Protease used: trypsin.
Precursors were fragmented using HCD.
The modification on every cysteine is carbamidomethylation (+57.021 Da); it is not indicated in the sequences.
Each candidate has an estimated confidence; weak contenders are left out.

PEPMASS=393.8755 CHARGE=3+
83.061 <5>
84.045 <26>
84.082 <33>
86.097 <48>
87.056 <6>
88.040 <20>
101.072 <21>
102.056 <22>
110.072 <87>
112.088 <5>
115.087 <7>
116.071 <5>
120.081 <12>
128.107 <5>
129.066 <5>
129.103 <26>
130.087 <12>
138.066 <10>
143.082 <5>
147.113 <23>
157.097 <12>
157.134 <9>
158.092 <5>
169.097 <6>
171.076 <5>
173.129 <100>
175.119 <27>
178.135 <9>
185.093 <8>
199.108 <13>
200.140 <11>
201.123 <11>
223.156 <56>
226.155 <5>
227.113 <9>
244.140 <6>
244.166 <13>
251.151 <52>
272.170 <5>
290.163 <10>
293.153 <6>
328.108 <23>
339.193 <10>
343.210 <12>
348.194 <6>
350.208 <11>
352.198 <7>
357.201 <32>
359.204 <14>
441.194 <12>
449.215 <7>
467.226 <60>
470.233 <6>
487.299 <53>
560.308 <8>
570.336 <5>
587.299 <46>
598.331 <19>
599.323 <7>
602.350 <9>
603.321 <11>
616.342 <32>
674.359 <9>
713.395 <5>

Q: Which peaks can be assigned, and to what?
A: imm E-H2O at 84.05, imm K-NH3 at 84.08, imm L/I at 86.10, imm D at 88.04, imm E at 102.06, imm H at 110.07, imm R-NH3 at 112.09, y1-H2O at 129.10, y1-NH3 at 130.09, y1 at 147.11, a2 at 223.16, y2-H2O at 226.16, internal-SR at 244.14, y2 at 244.17, b2 at 251.15, y6-H2O++ at 348.19, b3 at 352.20, y6++ at 357.20, b4-H2O at 449.22, b4 at 467.23, internal-PESR at 470.23, y4 at 487.30, y5-H2O at 598.33, y5 at 616.34, y6 at 713.40

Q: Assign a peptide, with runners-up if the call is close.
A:
1. HITDPESRPK - 0.99

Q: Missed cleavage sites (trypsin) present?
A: None present.

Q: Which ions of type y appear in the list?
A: y1, y2, y4, y5 and y6.